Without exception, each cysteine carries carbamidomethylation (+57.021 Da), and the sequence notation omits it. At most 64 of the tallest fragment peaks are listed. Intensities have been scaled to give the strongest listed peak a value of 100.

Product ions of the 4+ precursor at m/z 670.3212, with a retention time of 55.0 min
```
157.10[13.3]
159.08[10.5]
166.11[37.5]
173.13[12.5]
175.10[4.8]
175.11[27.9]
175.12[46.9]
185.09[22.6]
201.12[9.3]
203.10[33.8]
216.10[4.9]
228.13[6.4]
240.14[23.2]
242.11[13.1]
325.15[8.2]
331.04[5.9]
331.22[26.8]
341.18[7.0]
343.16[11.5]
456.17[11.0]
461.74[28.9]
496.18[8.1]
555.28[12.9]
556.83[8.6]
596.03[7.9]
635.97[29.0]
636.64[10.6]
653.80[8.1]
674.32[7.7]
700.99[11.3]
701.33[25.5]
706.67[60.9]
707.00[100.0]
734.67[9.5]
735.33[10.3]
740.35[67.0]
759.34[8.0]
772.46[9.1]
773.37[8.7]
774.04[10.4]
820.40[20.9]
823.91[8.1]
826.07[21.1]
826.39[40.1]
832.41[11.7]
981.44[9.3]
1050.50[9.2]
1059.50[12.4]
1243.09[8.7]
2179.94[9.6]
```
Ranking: {"TTGTVTPDQDKPRDEDAYELDRR": "highly likely"}
Modified residues: none | Chemical formula: C110H176N34O44 | Precursor mass error: -0.8 ppm | Share of listed intensity explained: 67% | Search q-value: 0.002 | From protein: Magnesium transporter MgtE (mgtE, Q5LP93) | Position in protein: 2-24 | Protein's organism: Ruegeria pomeroyi
Peak labels:
```
157.10[13.3] unassigned
159.08[10.5] int. TG
166.11[37.5] y2(2+)
173.13[12.5] int. TV-28
175.10[4.8] unassigned
175.11[27.9] a2
175.12[46.9] y1
185.09[22.6] b2-18
201.12[9.3] int. TV
203.10[33.8] b2
216.10[4.9] unassigned
228.13[6.4] unassigned
240.14[23.2] unassigned
242.11[13.1] b3-18
325.15[8.2] unassigned
331.04[5.9] unassigned
331.22[26.8] y2
341.18[7.0] int. DKP
343.16[11.5] b4-18
456.17[11.0] int. PDQD
461.74[28.9] y7(2+)
496.18[8.1] unassigned
555.28[12.9] unassigned
556.83[8.6] unassigned
596.03[7.9] unassigned
635.97[29.0] y15(3+)
636.64[10.6] unassigned
653.80[8.1] unassigned
674.32[7.7] y16(3+)
700.99[11.3] unassigned
701.33[25.5] unassigned
706.67[60.9] y17(3+)
707.00[100.0] y17(3+) 13C
734.67[9.5] unassigned
735.33[10.3] unassigned
740.35[67.0] y18(3+)
759.34[8.0] y12-17(2+)
772.46[9.1] unassigned
773.37[8.7] b8
774.04[10.4] unassigned
820.40[20.9] unassigned
823.91[8.1] unassigned
826.07[21.1] y21(3+)
826.39[40.1] unassigned
832.41[11.7] unassigned
981.44[9.3] unassigned
1050.50[9.2] y17-18(2+)
1059.50[12.4] y17(2+)
1243.09[8.7] unassigned
2179.94[9.6] unassigned
```

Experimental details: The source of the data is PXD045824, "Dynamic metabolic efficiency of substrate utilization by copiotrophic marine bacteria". Species listed for the study: Alteromonas macleodii and Ruegeria pomeroyi DSS-3. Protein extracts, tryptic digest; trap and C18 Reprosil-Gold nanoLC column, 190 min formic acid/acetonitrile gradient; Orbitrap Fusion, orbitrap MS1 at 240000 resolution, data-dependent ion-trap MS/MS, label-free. The peptides come from proteins digested with trypsin. Acquired on Orbitrap Fusion.